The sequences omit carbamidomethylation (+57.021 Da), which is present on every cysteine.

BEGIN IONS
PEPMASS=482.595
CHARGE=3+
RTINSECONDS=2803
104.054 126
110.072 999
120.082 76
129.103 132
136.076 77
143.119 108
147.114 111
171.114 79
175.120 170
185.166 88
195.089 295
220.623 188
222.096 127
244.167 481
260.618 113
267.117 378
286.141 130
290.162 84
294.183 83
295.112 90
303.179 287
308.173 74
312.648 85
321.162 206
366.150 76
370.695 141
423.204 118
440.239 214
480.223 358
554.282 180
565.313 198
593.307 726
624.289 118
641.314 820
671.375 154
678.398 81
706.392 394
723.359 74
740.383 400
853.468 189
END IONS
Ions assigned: 175.120 [y1+], 303.179 [y3+], 440.239 [y4+], 220.623 [y4++], 554.282 [y5+], 641.314 [y6+], 321.162 [y6++], 740.383 [y7+], 370.695 [y7++], 853.468 [y8+], 195.089 [b2+], 308.173 [b3+], 423.204 [b4+], 480.223 [b5+], 593.307 [b6+], 706.392 [b7+], 624.289 [y6-NH3+], 312.648 [y6-NH3++], 723.359 [y7-NH3+], 290.162 [b3-H2O+], 565.313 [a6+], 678.398 [a7+], 143.119 [int GL-CO], 171.114 [int GL], 286.141 [int GLN[Deamidated]], 110.072 [H immonium]
Putative peptide: HGLN[Deamidated]GILVSNHGAR (prob. 0.99)
Monoisotopic mass: 1444.7535 Da | Share of listed intensity explained: 76% | Backbone bonds with an ion: 11 of 13 | Organism: Homo sapiens | Order taken from the database: H1-G2, G12-A13

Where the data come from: Taxon: Homo sapiens. Proteolysis: trypsin. Dissociation method: HCD.